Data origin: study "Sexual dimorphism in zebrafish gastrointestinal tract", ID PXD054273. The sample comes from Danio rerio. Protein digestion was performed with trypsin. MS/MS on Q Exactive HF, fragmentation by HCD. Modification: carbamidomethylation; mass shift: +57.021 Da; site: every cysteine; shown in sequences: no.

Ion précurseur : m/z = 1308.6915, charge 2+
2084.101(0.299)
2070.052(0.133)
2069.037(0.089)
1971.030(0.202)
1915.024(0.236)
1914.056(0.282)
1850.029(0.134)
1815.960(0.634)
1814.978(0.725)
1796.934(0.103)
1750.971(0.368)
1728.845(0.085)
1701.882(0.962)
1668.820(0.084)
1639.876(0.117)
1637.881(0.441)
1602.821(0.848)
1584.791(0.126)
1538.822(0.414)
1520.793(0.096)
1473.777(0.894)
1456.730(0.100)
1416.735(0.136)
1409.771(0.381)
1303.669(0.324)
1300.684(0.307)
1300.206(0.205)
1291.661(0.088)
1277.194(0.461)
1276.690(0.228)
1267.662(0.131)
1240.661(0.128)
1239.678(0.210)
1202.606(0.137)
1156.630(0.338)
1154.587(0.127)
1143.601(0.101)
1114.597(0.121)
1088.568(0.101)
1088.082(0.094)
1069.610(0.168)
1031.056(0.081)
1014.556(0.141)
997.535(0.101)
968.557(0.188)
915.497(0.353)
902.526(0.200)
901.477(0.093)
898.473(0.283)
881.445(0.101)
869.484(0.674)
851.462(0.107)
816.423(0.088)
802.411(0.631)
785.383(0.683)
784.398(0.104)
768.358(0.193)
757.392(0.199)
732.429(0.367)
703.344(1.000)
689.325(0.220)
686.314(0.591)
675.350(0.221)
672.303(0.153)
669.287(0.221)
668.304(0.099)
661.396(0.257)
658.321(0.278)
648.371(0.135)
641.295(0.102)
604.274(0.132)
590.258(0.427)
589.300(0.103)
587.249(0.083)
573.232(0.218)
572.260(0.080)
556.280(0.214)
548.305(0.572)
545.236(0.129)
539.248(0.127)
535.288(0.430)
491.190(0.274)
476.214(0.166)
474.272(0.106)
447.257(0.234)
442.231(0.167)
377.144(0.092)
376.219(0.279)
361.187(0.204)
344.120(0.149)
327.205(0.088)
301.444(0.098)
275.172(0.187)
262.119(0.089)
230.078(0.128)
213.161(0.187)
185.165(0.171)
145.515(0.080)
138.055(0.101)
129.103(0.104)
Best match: VINDNFVIVEGLM(+15.99)STVHAITATQK - very high
Molecular formula: C115H190N30O37S | Calculated mass: 2615.3629 Da | Matched intensity: 70% | Bonds covered: 21 of 23 | Protein: Glyceraldehyde-3-phosphate dehydrogenase (gapdh, Q5XJ10) | Protein positions: 161-184 | Neutral mass: 2615.368 Da | Order taken from the database: V1-I2, Q23-K24
What each peak is: 275.172 y2 | 376.219 y3 | 447.257 y4 | 548.305 y5 | 661.396 y6 | 732.429 y7 | 869.484 y8 | 968.557 y9 | 1069.610 y10 | 1156.630 y11 | 1303.669 y12 | 1416.735 y13 | 1473.777 y14 | 1602.821 y15 | 1701.882 y16 | 851.462 y16(2+) | 1814.978 y17 | 1914.056 y18 | 1031.056 y19(2+) | 1088.082 y20(2+) | 1202.606 y22(2+) | 213.161 b2 | 327.205 b3 | 442.231 b4 | 556.280 b5 | 703.344 b6 | 802.411 b7 | 915.497 b8 | 1014.556 b9 | 1143.601 b10 | 129.103 y1-H2O | 1239.678 y12-CH4SO | 1409.771 y14-CH4SO | 1456.730 y14-NH3 | 1538.822 y15-CH4SO | 1584.791 y15-H2O | 1637.881 y16-CH4SO | 1750.971 y17-CH4SO | 1796.934 y17-H2O | 539.248 b5-NH3 | 686.314 b6-NH3 | 784.398 b7-H2O | 785.383 b7-NH3 | 898.473 b8-NH3 | 997.535 b9-NH3 | 185.165 a2 | 675.350 a6 | 1276.690 prec-CH4SO(2+) | 230.078 int. ND | 262.119 int. NF | 344.120 int. NDN | 361.187 int. NFV | 377.144 int. DNF | 474.272 int. NFVI | 476.214 int. DNFV | 491.190 int. NDNF | 1277.194 prec-CH4SO(2+) M+1